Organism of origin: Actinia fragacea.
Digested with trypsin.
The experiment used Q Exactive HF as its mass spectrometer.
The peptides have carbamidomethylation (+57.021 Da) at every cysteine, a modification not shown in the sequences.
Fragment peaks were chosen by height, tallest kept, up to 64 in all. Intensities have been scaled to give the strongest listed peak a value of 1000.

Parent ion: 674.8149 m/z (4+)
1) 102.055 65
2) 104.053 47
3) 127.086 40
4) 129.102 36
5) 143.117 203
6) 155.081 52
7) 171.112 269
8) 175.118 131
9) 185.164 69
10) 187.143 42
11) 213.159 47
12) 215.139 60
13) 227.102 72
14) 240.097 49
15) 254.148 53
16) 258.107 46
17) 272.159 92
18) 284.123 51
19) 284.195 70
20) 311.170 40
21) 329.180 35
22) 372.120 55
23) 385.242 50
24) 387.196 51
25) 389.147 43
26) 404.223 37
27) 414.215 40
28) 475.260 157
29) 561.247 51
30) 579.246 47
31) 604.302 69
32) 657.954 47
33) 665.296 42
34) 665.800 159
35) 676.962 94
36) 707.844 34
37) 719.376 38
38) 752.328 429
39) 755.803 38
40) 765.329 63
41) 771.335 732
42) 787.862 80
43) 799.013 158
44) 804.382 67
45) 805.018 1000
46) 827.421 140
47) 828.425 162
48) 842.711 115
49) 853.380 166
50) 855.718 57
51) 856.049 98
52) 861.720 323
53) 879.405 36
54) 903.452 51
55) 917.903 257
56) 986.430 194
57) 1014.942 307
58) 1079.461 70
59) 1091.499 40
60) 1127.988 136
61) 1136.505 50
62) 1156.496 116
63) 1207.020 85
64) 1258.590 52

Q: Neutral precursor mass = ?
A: 2695.230 Da, i.e. (m/z − 1.00728) × 4.

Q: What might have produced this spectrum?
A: {"LGITGPEGHEMCRPEEVEAEATQR": "secure"}

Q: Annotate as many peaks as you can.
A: E immonium at 102.06; M immonium at 104.05; int(GP-28) at 127.09; a2 at 143.12; int(GP) at 155.08; b2 at 171.11; y1 at 175.12; int(IT-28) at 187.14; int(IT) at 215.14; int(PE) at 227.10; int(GIT-18) at 254.15; int(GIT) at 272.16; int(GPE) at 284.12; b3 at 284.20; int(GITG) at 329.18; b4 at 385.24; y3-17 at 387.20; y3 at 404.22; y4 at 475.26; y5 at 604.30; y16^3 at 657.95; y17^3 at 676.96; y12^2 at 707.84; y19^3 at 752.33; y20^3 at 771.34; y13^2 at 787.86; y7 at 804.38; y21^3 at 805.02; y22^3 at 842.71; y14^2 at 853.38; y23^3 at 861.72; y8 at 903.45; y15^2 at 917.90; y16^2 at 986.43; y17^2 at 1014.94; y18^2 at 1079.46; y19^2 at 1127.99; y20^2 at 1156.50; y21^2 at 1207.02; y11 at 1258.59

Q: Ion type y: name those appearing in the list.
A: y1, y3, y4, y5, y7, y8, y11, y12, y13, y14, y15, y16, y17, y18, y19, y20, y21, y22 and y23.

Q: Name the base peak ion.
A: Peak at m/z 805.018, assigned y21^3: the last 21 residues (TGPEGHEMCRPEEVEAEATQR), charge 3+.

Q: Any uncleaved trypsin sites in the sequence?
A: It has none.

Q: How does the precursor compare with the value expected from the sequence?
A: By calculation the m/z is 674.8155, which means an error of -0.9 ppm.